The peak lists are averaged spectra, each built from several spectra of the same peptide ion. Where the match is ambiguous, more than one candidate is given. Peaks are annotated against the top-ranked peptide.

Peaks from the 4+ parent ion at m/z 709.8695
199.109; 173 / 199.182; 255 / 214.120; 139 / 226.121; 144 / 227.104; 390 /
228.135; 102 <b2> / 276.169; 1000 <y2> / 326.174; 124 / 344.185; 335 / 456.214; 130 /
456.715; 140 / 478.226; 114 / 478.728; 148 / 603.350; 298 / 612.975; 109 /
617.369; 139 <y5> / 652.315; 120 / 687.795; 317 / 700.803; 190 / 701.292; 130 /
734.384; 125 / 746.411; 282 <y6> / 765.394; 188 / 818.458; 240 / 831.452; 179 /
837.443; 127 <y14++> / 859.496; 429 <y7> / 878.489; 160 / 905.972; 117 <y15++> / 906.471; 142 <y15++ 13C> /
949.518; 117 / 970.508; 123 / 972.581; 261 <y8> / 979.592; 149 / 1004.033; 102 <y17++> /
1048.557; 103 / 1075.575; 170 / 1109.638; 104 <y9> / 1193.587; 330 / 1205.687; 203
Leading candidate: LNKGQMSAPVHSSFGWHLIELLDTR
Assignment confidence: highly likely
Modified residues: none | Chemical formula: C127H198N36O36S | Matched intensity: 34% | Cleavages seen: 10 of 24 | Protein: Chaperone SurA (surA, P0ABZ6) | Position in protein: 360-384 | Organism: Escherichia coli

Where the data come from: Material from Escherichia coli was analysed. The peptide ions were fragmented by HCD.